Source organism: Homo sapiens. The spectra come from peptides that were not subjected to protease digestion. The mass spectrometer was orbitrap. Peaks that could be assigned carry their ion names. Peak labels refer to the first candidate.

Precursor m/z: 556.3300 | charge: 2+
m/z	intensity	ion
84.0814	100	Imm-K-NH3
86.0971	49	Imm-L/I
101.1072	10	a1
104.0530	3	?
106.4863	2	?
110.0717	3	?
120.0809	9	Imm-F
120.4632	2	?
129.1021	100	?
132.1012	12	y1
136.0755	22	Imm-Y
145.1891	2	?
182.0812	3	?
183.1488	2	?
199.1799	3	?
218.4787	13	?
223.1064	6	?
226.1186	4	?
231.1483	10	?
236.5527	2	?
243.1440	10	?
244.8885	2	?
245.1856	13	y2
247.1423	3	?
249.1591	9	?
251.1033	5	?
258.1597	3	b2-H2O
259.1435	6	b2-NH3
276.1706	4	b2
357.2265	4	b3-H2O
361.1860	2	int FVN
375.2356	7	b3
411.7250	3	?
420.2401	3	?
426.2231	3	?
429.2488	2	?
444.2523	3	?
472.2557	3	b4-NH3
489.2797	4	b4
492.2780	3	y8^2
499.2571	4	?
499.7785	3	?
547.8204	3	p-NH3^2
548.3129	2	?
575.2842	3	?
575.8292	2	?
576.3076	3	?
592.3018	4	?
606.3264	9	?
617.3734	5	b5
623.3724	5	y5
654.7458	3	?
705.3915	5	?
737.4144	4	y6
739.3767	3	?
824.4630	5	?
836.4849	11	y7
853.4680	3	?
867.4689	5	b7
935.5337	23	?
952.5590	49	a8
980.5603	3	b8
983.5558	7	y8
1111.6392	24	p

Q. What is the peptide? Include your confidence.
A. KFVNKSYLL [confident]